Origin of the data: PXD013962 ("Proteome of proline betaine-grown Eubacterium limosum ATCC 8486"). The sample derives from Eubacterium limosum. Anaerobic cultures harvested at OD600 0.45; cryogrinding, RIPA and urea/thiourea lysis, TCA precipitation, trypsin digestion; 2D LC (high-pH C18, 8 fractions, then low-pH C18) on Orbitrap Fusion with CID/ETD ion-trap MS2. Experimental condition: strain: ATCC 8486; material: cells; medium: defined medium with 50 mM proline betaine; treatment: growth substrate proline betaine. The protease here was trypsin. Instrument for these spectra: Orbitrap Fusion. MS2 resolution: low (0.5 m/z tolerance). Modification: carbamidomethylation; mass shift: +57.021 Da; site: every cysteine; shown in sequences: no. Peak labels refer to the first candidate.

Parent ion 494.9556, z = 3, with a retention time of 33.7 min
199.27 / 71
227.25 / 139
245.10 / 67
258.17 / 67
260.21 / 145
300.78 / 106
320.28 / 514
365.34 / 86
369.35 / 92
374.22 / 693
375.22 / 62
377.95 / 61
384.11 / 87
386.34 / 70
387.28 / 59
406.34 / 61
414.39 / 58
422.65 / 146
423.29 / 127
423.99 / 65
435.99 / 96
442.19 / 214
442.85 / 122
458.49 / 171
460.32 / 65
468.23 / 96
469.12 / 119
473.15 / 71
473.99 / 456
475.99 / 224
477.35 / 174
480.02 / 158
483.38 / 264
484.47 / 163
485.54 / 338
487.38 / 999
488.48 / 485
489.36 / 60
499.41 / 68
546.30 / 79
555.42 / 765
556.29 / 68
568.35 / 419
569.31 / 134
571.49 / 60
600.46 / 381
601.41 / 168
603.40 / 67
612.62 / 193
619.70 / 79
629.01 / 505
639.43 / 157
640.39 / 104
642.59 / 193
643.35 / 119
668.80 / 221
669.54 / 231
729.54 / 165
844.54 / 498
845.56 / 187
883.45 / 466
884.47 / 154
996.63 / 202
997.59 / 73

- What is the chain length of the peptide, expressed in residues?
  14 amino acid residues.

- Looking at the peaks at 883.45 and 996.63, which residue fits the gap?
  The gap equals 113.18 and corresponds to leucine or isoleucine (L/I), which has a residue mass of 113.08.

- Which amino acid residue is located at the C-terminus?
  Lysine [K].

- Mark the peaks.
  260.21 -> y2, 374.22 -> y3, 487.38 -> y4, 600.46 -> y5, 300.78 -> y5++, 729.54 -> y6, 365.34 -> y6++, 844.54 -> y7, 422.65 -> y7++, 458.49 -> y8++, 629.01 -> y12++, 227.25 -> b2, 369.35 -> b4, 568.35 -> b6, 639.43 -> b7, 320.28 -> b7++, 377.95 -> b8++, 883.45 -> b9, 442.19 -> b9++, 996.63 -> b10, 555.42 -> b11++, 612.62 -> b12++, 668.80 -> b13++, 603.40 -> b12-H2O++, 199.27 -> a2, 375.22 -> y3 isotope, 569.31 -> b6 isotope, 601.41 -> y5 isotope, 845.56 -> y7 isotope, 884.47 -> b9 isotope, 997.59 -> b10 isotope

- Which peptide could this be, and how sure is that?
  {"IIAAQAADELLNIK": "secure, 99%"}